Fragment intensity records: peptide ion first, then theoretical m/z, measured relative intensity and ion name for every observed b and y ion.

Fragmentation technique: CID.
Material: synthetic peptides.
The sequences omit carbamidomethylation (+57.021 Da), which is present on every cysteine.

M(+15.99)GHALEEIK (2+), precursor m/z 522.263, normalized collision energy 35
Mz 205.064 Int 2 "b_2"
Mz 260.197 Int 47 "y_2"
Mz 342.123 Int 9 "b_3"
Mz 389.239 Int 7 "y_3"
Mz 392.668 Int 1 "b_7^2"
Mz 413.160 Int 8 "b_4"
Mz 420.235 Int 100 "y_7^2"
Mz 449.210 Int 3 "b_8^2"
Mz 526.244 Int 1 "b_5"
Mz 631.366 Int 18 "y_5"
Mz 655.287 Int 12 "b_6"
Mz 702.403 Int 32 "y_6"
Mz 784.329 Int 73 "b_7"
Mz 839.462 Int 9 "y_7"
Mz 896.484 Int 3 "y_8"
Mz 897.413 Int 26 "b_8"

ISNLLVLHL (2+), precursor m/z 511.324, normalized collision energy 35
Mz 201.123 Int 13 "b_2"
Mz 269.161 Int 24 "y_2"
Mz 315.166 Int 18 "b_3"
Mz 382.245 Int 38 "y_3"
Mz 411.266 Int 16 "y_7^2"
Mz 428.250 Int 55 "b_4"
Mz 445.777 Int 44 "b_8^2"
Mz 454.782 Int 49 "y_8^2"
Mz 481.313 Int 98 "y_4"
Mz 541.334 Int 38 "b_5"
Mz 594.397 Int 100 "y_5"
Mz 640.403 Int 27 "b_6"
Mz 707.481 Int 22 "y_6"
Mz 753.487 Int 11 "b_7"
Mz 821.524 Int 60 "y_7"
Mz 890.546 Int 11 "b_8"
Mz 908.556 Int 27 "y_8"

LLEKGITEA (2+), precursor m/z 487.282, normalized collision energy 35
Mz 219.098 Int 8 "y_2"
Mz 227.175 Int 20 "b_2"
Mz 242.660 Int 2 "b_4^2"
Mz 320.145 Int 10 "y_3"
Mz 356.218 Int 7 "b_3"
Mz 374.198 Int 8 "y_7^2"
Mz 378.237 Int 2 "b_7^2"
Mz 430.740 Int 5 "y_8^2"
Mz 433.229 Int 21 "y_4"
Mz 442.758 Int 100 "b_8^2"
Mz 541.334 Int 1 "b_5"
Mz 618.346 Int 6 "y_6"
Mz 654.419 Int 15 "b_6"
Mz 747.388 Int 48 "y_7"
Mz 755.466 Int 21 "b_7"
Mz 860.472 Int 2 "y_8"
Mz 884.509 Int 14 "b_8"

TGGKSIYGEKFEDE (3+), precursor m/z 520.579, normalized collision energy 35
Mz 148.060 Int 1 "y_1"
Mz 263.087 Int 10 "y_2"
Mz 354.190 Int 6 "b_7^2"
Mz 382.701 Int 2 "b_8^2"
Mz 392.130 Int 1 "y_3"
Mz 427.182 Int 7 "y_7^2"
Mz 447.222 Int 7 "b_9^2"
Mz 508.714 Int 15 "y_8^2"
Mz 539.198 Int 2 "y_4"
Mz 544.309 Int 9 "b_6"
Mz 584.803 Int 5 "b_11^2"
Mz 649.325 Int 27 "b_12^2"
Mz 667.293 Int 14 "y_5"
Mz 701.330 Int 16 "y_12^2"
Mz 707.372 Int 100 "b_7"
Mz 729.841 Int 13 "y_13^2"
Mz 764.394 Int 2 "b_8"
Mz 796.336 Int 4 "y_6"
Mz 853.357 Int 14 "y_7"
Mz 893.436 Int 3 "b_9"